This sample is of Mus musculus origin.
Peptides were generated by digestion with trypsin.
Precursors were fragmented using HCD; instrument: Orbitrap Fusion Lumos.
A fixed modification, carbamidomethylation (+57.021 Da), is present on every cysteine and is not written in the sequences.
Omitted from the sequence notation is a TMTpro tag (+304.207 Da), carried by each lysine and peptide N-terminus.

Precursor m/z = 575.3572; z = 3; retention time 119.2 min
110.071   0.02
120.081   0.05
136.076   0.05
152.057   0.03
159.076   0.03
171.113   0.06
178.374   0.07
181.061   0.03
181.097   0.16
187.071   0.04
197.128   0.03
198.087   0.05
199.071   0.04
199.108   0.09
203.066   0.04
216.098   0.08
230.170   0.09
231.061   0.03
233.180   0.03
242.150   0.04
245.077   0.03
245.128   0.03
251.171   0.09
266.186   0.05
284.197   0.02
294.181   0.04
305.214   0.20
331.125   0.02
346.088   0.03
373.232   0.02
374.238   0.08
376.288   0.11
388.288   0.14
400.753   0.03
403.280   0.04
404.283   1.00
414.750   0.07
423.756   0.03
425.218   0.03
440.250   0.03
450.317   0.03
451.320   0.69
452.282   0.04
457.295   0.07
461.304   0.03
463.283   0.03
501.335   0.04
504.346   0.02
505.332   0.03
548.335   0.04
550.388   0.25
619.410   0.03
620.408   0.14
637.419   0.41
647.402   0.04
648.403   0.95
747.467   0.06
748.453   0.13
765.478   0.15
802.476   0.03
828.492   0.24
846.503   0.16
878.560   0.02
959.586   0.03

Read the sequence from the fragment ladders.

The precursor sits at m/z 575.3572 with charge 3+, so the neutral mass is 1723.050 Da.

Reading the y ions from the C-terminus, with water plus a proton (19.018) as the start:
y1 451.320: +432.302 = K(+304.21)
y2 550.388: +99.068 = V
y3 637.419: +87.031 = S
y4 765.478: +128.059 = Q
y5 878.560: +113.082 = L/I
Delta mass, final y ion to intact peptide (MH+): 845.50 = a stretch of undetermined residues

b ions read from the N-terminal end; the starting point is a proton (1.007):
b1 404.283: +403.276 = V with the terminal +304.21
b2 501.335: +97.052 = P
b3 648.403: +147.068 = F
b5 846.503: +198.100 = maybe P + T; order not shown
b6 959.586: +113.083 = L/I

The steps fix VPF[198.100 Da]LQSVK, where a mass stands for residues that they leave open. Leu and Ile weigh the same, so both are written L.

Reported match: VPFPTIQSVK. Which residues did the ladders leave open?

The gap of 198.100 is PT, calculated 198.100.
Peptide mass: 1723.053 Da (calculated).

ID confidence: 99%
Ion assignments: {"404.28": "b1", "648.40": "b3", "451.32": "y1", "637.42": "y3", "550.39": "y2", "828.49": "b5-H2O", "305.21": "cleaved tag", "846.50": "b5", "181.10": "int(PT-H2O)", "765.48": "y4", "620.41": "a3", "748.45": "y4-NH3", "376.29": "a1", "199.11": "int(PT)", "216.10": "int(QS)", "374.24": "y4-H2O^2", "747.47": "y4-H2O", "171.11": "int(PT-CO)", "198.09": "int(QS-H2O)", "120.08": "immonium F", "501.34": "b2", "242.15": "int(IQ)", "619.41": "y3-H2O", "245.13": "int(PF)", "959.59": "b6", "440.25": "int(PTIQ)", "878.56": "y5"}